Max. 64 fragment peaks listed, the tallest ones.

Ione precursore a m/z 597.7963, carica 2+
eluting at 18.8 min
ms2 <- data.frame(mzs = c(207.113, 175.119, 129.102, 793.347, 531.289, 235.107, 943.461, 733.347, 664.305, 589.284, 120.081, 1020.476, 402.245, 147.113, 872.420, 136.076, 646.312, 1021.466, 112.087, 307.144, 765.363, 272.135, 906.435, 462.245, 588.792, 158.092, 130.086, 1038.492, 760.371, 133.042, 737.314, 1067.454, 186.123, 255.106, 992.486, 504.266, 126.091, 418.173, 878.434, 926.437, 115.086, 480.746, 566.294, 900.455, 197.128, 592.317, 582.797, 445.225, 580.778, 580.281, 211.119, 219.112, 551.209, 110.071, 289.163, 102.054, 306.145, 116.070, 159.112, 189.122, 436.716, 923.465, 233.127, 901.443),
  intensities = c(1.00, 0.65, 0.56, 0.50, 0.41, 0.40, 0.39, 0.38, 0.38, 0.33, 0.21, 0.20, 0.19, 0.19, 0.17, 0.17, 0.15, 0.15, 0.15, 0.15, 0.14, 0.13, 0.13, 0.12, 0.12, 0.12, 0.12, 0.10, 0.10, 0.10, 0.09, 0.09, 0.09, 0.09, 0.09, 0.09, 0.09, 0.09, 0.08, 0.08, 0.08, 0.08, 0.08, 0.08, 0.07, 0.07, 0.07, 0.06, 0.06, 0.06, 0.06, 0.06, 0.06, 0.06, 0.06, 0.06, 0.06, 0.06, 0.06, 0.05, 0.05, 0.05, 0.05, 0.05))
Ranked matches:
  SFARSDELNR, near certain
Mods: none; Elemental formula: C49H79N17O18; Monoisotopic mass: 1193.5789 Da; Error: -0.7 ppm; Backbone bonds with an ion: 8 of 9; Order not fixed by the main ion series: S1-F2
Peak identities: {"imm. E": 102.054, "imm. R-NH3": 112.087, "imm. F": 120.081, "y1-NH3": 158.092, "y1": 175.119, "a2": 207.113, "FA internal": 219.112, "b2": 235.107, "y2-NH3": 272.135, "y2": 289.163, "b3": 306.145, "y3": 402.245, "y7-NH3++": 436.716, "y7++": 445.225, "b4": 462.245, "y8++": 480.746, "y4": 531.289, "precursor-H2O++": 588.792, "precursor-NH3++": 589.284, "y5": 646.312, "b6": 664.305, "y6": 733.347, "b7": 793.347, "y7-NH3": 872.420, "a8": 878.434, "b8": 906.435, "y8-NH3": 943.461, "b9": 1020.476}

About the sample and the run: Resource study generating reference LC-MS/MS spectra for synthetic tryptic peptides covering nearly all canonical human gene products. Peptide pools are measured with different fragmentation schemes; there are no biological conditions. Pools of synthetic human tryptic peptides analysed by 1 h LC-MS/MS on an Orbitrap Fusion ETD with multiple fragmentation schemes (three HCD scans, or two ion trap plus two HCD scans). Peptide fragmentation: HCD. The sample consists of synthetic peptides.